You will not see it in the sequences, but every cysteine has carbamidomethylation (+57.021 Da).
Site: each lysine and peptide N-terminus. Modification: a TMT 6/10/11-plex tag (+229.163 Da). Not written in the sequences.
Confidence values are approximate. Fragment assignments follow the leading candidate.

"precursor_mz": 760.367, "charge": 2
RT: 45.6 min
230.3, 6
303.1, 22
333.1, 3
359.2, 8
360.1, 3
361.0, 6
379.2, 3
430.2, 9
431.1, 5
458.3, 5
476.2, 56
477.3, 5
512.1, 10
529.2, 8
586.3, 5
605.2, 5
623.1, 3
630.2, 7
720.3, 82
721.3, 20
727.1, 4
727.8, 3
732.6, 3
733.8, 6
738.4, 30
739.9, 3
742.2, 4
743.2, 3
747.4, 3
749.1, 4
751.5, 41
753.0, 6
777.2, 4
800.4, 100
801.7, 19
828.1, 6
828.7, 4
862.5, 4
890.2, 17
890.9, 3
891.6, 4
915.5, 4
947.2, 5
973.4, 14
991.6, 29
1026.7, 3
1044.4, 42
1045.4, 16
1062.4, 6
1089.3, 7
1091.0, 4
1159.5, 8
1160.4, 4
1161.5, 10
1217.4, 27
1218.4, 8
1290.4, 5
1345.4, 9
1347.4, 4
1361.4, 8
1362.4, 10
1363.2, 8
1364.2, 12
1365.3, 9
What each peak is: [(303.1, "y2 +QR"), (529.2, "y4 +PE"), (630.2, "y5 +T"), (800.4, "y7 +GL"), (915.5, "y8 +D"), (1044.4, "y9 +E"), (1159.5, "y10 +N[Deamidated]"), (361.0, "b1 +M"), (476.2, "b2 +N[Deamidated]"), (605.2, "b3 +E"), (720.3, "b4 +D"), (777.2, "b5 +G"), (890.2, "b6 +L"), (991.6, "b7 +T"), (1217.4, "b9 +PE"), (512.1, "y4-NH3"), (973.4, "b7-H2O"), (333.1, "a1"), (751.5, "precursor-H2O^2+"), (477.3, "b2 isotope"), (721.3, "b4 isotope"), (1045.4, "y9 isotope"), (1160.4, "y10 isotope"), (1218.4, "b9 isotope")]
Interpretation: MN[Deamidated]EDGLTPEQR (firm, 99%)
Chemical formula: C59[13C]4H103N16[15N]O24S; Share of listed intensity explained: 68%; Cleavages seen: 8 of 10

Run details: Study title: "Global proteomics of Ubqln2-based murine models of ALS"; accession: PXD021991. The study's record names Homo sapiens and Mus musculus. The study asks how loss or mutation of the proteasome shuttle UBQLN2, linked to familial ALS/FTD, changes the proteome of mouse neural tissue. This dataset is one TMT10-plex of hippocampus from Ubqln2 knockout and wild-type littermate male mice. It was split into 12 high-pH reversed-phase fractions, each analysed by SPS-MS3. Recorded for this sample: material: hippocampus; tmt channels: Ubqln2 knockout and wild type littermates mixed; method: TMT10-plex SPS-MS3, Orbitrap Fusion; fraction: 4. Enzymatic digestion was performed using trypsin. Precursors were fragmented using CID. Expect fragment mass errors of up to 0.5 m/z.